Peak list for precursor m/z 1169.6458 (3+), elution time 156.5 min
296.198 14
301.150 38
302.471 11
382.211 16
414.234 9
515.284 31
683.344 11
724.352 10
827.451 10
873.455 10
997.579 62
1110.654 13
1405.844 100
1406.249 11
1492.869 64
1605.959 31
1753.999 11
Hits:
#1 AQTVSTTAIDPTVAAGAAQFLSPVVLGLQALTIN[Ammonia-loss]GK 40%
Measured neutral mass: 3505.916 Da
Peak assignments: int PVV 296.198; b3 301.150; b4-H2O 382.211; y4 414.234; y5 515.284; y8 827.451; b9 873.455; y10 997.579; y11 1110.654; y14 1405.844; y15 1492.869; y16 1605.959

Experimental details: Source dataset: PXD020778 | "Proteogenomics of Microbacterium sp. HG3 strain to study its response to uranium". Taxonomy: Microbacterium sp. Experimental condition: strain: HG3. The peptides come from proteins digested with trypsin. Instrument used: Q Exactive HF.